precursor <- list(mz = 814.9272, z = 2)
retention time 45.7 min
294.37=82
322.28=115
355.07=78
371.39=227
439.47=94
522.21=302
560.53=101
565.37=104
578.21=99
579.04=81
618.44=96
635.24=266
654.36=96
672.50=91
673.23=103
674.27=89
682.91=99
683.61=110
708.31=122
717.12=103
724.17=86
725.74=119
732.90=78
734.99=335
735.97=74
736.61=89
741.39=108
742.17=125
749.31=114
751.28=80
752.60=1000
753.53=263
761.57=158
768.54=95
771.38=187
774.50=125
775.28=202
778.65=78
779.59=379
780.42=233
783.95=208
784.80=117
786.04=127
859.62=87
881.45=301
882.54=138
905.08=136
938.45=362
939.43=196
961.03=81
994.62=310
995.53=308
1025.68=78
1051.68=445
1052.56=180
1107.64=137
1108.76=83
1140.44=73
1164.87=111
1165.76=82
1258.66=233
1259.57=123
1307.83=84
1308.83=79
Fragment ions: 322.28 (b2) | 371.39 (y3) | 522.21 (b4) | 635.24 (b5) | 654.36 (y11(2+)) | 752.60 (y6) | 753.53 (y6 iso1) | 881.45 (y7) | 882.54 (y7 iso1) | 994.62 (y8) | 1107.64 (y9) | 1108.76 (y9 iso1) | 1258.66 (b10) | 1259.57 (b10 iso1) | 1307.83 (y11) | 1308.83 (y11 iso1)
ID: [+57.0215]-TYAEILEPFHPVR
Posterior probability: 85%
Alternative assignments: nothing close
Elemental formula: C76H113N19O21 | Precursor error: +2.5 ppm | Cleavages seen: 6 of 12 | Organism: Mus musculus | Precursor neutral mass: 1627.840 Da

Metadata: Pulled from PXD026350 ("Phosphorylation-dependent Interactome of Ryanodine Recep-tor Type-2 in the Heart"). The sample derives from Mus musculus. The sample: material: heart ventricle lysate; treatment: no antibody (beads only). Proteins were cut into peptides with trypsin. Tandem mass spectra were obtained on LTQ Orbitrap Discovery by means of CID fragmentation. Fragment tolerance: 0.5 m/z.